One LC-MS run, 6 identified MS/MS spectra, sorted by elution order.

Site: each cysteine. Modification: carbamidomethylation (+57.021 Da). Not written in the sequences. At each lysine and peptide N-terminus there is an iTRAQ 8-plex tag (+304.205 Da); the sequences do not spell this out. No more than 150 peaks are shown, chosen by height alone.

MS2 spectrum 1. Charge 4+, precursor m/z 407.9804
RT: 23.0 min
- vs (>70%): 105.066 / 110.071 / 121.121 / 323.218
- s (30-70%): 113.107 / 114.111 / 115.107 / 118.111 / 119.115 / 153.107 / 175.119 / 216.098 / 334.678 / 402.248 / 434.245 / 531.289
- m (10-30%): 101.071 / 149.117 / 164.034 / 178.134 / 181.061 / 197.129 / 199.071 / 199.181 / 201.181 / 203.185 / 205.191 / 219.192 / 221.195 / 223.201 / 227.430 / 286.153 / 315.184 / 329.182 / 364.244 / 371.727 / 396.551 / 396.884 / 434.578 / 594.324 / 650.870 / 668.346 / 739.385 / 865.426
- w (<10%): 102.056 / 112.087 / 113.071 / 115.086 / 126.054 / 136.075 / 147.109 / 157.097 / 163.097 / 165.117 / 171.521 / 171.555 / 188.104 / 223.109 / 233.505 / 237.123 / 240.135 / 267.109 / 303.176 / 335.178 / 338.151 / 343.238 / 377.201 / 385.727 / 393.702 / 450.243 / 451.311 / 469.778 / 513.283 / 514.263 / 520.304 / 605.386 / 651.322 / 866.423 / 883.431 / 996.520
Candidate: SQLLGSAHEVQR
Assignment confidence: 0.99
Precursor neutral mass: 1627.892 Da; Order not shown by the fragments: S1-Q2, G5-S6
Assignments: immonium Q 101.071, immonium E 102.056, immonium H 110.071, immonium R-17 112.087, tag reporter 113.107, tag reporter 114.111, tag reporter 115.107, tag reporter 118.111, tag reporter 119.115, tag reporter 121.121, y1 175.119, internal-GSA 216.098, y2-17 286.153, y2 303.176, internal-LGSA 329.182, y5^2 334.678, y5^2+i 335.178, y3 402.248, y4-18 513.283, y4-17 514.263, b2 520.304, y4 531.289, a3 605.386, y5-17 651.322, y5 668.346, y6 739.385, y8-18 865.426, y8-18+i 866.423, y8 883.431, y9 996.520

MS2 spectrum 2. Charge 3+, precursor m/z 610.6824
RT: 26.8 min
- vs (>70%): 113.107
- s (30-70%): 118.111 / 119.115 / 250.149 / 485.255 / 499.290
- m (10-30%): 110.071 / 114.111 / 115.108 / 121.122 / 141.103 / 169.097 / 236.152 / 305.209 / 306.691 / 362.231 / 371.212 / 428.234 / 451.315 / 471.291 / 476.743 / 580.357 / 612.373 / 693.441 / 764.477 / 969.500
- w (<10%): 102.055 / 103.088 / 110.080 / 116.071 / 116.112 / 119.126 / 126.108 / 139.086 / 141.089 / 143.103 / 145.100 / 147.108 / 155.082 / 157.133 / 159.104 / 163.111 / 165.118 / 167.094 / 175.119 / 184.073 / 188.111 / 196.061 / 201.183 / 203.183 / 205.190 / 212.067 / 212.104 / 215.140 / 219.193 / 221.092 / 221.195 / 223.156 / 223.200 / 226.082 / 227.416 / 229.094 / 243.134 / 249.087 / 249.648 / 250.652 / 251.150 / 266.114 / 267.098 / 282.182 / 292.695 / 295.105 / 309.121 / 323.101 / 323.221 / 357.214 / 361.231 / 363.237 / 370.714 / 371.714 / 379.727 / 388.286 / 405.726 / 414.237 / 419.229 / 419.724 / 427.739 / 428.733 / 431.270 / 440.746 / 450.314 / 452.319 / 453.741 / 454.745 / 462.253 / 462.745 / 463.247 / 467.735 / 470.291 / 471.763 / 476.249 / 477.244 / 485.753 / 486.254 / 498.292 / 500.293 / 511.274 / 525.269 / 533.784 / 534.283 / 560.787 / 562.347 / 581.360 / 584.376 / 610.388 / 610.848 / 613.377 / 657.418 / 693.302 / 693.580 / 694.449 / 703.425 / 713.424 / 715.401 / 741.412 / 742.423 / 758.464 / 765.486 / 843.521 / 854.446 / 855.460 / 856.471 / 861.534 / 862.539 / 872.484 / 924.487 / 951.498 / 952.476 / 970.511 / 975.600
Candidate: GHLENNPALEK
Assignment confidence: 0.99
Precursor neutral mass: 1829.025 Da; Order not shown by the fragments: none
Assignments: immonium E 102.055, immonium H 110.071, tag reporter 113.107, tag reporter 114.111, tag reporter 115.108, tag reporter 116.112, tag reporter 118.111, tag reporter 119.115, tag reporter 121.122, internal-PA-28 141.103, internal-PA 169.097, internal-NP 212.104, internal-LE-28 215.140, internal-HL-28 223.156, internal-NN 229.094, internal-LE 243.134, b2^2 250.149, b2^2+i 250.652, internal-HL 251.150, internal-PAL 282.182, whole tag 305.209, b3^2 306.691, b1 362.231, b1+i 363.237, b4^2 371.212, b4^2+i 371.714, b5-18^2 419.229, b5-17^2 419.724, b5^2 428.234, b5^2+i 428.733, y5^2 431.270, y1 451.315, y1+i 452.319, a2 471.291, b6-18^2 476.249, b6-17^2 476.743, b6-17^2+i 477.244, b6^2 485.255, b6^2+i 485.753, b6^2+2i 486.254, b2 499.290, b2+i 500.293, b7-17^2 525.269, b7^2 533.784, b7^2+i 534.283, b8-17^2 560.787, y2-18 562.347, y2 580.357, y2+i 581.360, a3 584.376, b3 612.373, b3+i 613.377, y3 693.441, y3+i 694.449, a4 713.424, b4 741.412, y4 764.477, y4+i 765.486, y5-18 843.521, b5 855.460, y5 861.534, y5+i 862.539, b6-18 951.498, b6-17 952.476, b6 969.500, b6+i 970.511

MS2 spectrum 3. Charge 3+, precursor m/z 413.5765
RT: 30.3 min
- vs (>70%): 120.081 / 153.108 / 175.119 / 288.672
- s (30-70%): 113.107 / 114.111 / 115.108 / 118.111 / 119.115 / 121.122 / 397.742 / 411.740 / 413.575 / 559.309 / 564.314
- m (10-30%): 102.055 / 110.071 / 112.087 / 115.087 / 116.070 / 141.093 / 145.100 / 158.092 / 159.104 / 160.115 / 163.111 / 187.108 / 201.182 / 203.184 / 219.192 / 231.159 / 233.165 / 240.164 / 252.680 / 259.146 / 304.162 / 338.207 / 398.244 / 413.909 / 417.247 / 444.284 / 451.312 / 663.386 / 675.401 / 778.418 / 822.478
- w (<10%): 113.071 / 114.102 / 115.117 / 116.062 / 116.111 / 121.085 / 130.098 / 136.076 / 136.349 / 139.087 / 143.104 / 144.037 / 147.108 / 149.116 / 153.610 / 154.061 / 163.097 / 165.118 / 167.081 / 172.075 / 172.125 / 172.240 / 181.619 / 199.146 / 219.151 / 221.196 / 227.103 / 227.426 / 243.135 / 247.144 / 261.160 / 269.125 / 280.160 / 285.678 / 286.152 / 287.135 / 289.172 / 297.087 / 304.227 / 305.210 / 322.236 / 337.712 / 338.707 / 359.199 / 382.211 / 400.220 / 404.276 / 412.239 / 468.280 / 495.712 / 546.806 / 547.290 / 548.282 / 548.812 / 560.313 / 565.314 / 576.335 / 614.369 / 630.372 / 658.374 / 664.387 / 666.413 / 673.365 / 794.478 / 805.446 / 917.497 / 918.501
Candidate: RDVFLER
Assignment confidence: 0.99
Precursor neutral mass: 1237.708 Da; Order not shown by the fragments: none
Assignments: immonium E 102.055, immonium R-17 112.087, tag reporter 113.107, tag reporter 114.102, tag reporter 114.111, tag reporter 115.108, tag reporter 115.117, tag reporter 116.111, tag reporter 118.111, tag reporter 119.115, tag reporter 121.122, y1-17 158.092, y1 175.119, internal-VF-28 219.151, b1^2 231.159, internal-FL-28 233.165, internal-LE 243.135, internal-VF 247.144, internal-FL 261.160, b2-17^2 280.160, y2-18 286.152, y2-17 287.135, b2^2 288.672, b2^2+i 289.172, y2 304.162, whole tag 305.210, b3^2 338.207, b3^2+i 338.707, y3-17 400.220, b4^2 411.740, b4^2+i 412.239, p^3 413.575, p^3+i 413.909, y3 417.247, b5^2 468.280, y4-17 547.290, b2-17 559.309, b2-17+i 560.313, y4 564.314, y4+i 565.314, b2 576.335, b3-17 658.374, y5 663.386, y5+i 664.387, b3 675.401, y6 778.418, a4 794.478, b4-17 805.446, b4 822.478

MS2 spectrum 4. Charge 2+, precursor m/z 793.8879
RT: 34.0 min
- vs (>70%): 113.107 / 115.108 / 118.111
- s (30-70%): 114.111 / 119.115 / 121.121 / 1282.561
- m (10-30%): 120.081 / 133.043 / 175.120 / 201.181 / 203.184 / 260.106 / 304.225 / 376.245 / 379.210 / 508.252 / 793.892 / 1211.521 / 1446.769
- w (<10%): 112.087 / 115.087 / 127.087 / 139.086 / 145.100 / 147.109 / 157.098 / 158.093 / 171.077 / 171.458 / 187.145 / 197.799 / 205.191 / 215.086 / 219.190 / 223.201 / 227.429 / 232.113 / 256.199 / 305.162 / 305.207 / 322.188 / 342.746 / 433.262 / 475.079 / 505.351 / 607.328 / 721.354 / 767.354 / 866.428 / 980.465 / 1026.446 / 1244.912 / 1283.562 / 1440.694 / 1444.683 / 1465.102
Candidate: AGQCVCVEGFR
Assignment confidence: 0.99
Precursor neutral mass: 1585.761 Da; Order not shown by the fragments: G2-Q3
Assignments: immonium R-17 112.087, tag reporter 113.107, tag reporter 114.111, tag reporter 115.108, tag reporter 118.111, tag reporter 119.115, tag reporter 121.121, immonium C(cam) 133.043, y1-17 158.093, y1 175.120, y2-17 305.162, y2 322.188, b1 376.245, y3 379.210, y4 508.252, y5 607.328, b4 721.354, y6 767.354, p^2 793.892, y7 866.428, b6 980.465, y8 1026.446, y10 1211.521

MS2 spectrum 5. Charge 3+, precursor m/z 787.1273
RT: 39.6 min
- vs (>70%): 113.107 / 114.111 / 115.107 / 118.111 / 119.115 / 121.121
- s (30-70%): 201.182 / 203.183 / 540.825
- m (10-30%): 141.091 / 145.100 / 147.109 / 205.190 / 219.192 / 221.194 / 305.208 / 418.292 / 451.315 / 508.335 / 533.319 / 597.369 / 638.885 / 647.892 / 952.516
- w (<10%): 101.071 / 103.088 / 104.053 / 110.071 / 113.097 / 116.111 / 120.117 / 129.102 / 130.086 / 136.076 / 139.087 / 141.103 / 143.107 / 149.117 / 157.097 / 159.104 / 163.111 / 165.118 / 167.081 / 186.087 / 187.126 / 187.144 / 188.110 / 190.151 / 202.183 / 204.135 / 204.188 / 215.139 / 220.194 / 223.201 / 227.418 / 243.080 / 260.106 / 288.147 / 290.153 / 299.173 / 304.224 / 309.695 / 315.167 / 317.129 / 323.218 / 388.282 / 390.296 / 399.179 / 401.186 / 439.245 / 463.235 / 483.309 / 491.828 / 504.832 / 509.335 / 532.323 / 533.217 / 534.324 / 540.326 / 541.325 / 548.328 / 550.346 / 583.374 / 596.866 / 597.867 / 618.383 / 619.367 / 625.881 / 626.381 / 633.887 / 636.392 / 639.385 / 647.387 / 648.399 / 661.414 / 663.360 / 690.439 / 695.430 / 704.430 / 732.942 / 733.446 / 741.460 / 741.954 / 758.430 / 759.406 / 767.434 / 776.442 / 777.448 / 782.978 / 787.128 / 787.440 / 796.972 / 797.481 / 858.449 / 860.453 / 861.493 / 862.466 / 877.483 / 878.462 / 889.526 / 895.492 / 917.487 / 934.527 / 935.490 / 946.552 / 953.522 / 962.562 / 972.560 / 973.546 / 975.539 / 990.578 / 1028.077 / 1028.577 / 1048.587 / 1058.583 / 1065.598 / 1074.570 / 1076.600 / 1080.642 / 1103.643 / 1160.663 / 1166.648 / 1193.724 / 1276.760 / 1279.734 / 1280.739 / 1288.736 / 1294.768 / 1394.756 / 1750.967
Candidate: LDKDLTIGQMQGK
Assignment confidence: 0.99
Precursor neutral mass: 2358.360 Da; Order not shown by the fragments: none
Assignments: immonium Q 101.071, immonium M 104.053, tag reporter 113.107, tag reporter 114.111, tag reporter 115.107, tag reporter 116.111, tag reporter 118.111, tag reporter 119.115, tag reporter 120.117, tag reporter 121.121, whole tag 305.208, a1 390.296, b1 418.292, y1 451.315, b3^2 483.309, y2 508.335, y2+i 509.335, b2 533.319, b2+i 534.324, b4^2 540.825, b4^2+i 541.325, b5^2 597.369, b5^2+i 597.867, y3-18 618.383, y3-17 619.367, y3 636.392, b6-18^2 638.885, b6-18^2+i 639.385, b6^2 647.892, b6^2+i 648.399, internal-KDL 661.414, internal-DKD 663.360, b7-18^2 695.430, b7^2 704.430, b8^2 732.942, b8^2+i 733.446, y4 767.434, internal-DKDL 776.442, internal-DKDL+i 777.448, p^3 787.128, b9^2 796.972, y5-17 878.462, y5 895.492, y6-17 935.490, y6 952.516, y6+i 953.522, y7 1065.598, b4 1080.642, y8 1166.648, b5 1193.724, b6-18 1276.760, y9 1279.734, y9+i 1280.739, b6 1294.768, y10 1394.756

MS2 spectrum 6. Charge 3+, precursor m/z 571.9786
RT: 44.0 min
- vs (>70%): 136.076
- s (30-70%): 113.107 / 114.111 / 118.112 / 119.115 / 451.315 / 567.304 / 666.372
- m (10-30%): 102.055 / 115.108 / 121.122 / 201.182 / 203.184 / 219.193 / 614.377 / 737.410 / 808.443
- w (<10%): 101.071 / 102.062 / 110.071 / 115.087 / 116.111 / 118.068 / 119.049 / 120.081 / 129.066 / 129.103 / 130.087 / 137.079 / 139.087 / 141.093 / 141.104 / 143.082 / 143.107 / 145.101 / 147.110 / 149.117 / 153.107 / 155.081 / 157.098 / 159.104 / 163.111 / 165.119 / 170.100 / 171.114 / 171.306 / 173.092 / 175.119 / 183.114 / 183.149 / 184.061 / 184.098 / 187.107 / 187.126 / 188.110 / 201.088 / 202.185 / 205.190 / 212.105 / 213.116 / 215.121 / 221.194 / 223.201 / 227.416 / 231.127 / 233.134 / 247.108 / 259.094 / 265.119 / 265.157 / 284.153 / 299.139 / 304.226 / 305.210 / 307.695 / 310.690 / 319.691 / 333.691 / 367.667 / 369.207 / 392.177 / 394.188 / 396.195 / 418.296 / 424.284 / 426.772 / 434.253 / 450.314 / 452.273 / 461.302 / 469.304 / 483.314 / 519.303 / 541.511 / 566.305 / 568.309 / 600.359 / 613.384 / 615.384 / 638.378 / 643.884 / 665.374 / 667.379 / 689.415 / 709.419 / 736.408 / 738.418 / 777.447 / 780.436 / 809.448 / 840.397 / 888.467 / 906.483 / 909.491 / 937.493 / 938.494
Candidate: FDVAAEYYK
Assignment confidence: 0.99
Precursor neutral mass: 1712.914 Da; Order not shown by the fragments: F1-D2
Assignments: immonium E 102.055, tag reporter 113.107, tag reporter 114.111, internal-AA-28 115.087, tag reporter 115.108, tag reporter 116.111, tag reporter 118.112, tag reporter 119.115, tag reporter 121.122, immonium Y 136.076, immonium Y+i 137.079, internal-AA 143.082, internal-VA 171.114, internal-AE-28 173.092, internal-AE 201.088, whole tag 305.210, y2^2 307.695, a1 424.284, y1 451.315, p-17^3 566.305, b2 567.304, b2+i 568.309, y2 614.377, y2+i 615.384, a3 638.378, b3 666.372, b3+i 667.379, a4 709.419, b4 737.410, b4+i 738.418, y3 777.447, b5 808.443, b5+i 809.448, y4-18 888.467, y4 906.483, a6 909.491, b6 937.493, b6+i 938.494

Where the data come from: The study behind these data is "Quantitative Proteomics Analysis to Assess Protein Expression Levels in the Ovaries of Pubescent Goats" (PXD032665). In terms of species, the sample is from Capra hircus. Protein digestion was performed with trypsin. These spectra were measured on Q Exactive HF.